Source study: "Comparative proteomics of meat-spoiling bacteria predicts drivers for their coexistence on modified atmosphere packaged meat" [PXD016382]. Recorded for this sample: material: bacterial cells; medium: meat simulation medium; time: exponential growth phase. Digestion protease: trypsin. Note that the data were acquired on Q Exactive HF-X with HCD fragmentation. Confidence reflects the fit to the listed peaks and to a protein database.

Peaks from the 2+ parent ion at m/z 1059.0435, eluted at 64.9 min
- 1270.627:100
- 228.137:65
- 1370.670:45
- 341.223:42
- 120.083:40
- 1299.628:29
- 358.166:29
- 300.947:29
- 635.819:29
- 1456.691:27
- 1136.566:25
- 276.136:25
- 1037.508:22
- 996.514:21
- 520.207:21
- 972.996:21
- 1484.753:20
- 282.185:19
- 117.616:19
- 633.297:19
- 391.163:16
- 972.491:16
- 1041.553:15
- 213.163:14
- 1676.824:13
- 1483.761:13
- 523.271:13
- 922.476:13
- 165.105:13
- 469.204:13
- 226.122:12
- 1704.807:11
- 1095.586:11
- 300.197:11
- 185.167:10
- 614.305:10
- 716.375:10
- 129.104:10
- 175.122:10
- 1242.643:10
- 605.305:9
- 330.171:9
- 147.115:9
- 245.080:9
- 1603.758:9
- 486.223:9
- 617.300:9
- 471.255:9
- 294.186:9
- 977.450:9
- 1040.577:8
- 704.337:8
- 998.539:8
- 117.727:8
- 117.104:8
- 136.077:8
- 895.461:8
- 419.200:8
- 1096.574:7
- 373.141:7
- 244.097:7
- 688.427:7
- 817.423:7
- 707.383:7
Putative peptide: VLSITFGEPPVTFDFEYR
How sure: 99%
Elemental formula: C101H145N21O29; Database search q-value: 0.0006; Measured neutral mass: 2116.072 Da; Order not shown by the fragments: V1-L2, G7-E8, P9-V11, T12-D14, F15-Y17
Interpreted peaks:
m/z 1270.627: y10
m/z 120.083: imm. F
m/z 635.819: y10^2+
m/z 1456.691: y12
m/z 282.185: b3-H2O
m/z 213.163: b2
m/z 1704.807: y14
m/z 300.197: b3
m/z 185.167: a2
m/z 614.305: y4
m/z 175.122: y1
m/z 1603.758: y13
m/z 294.186: internal-PPV
m/z 977.450: y7
m/z 136.077: imm. Y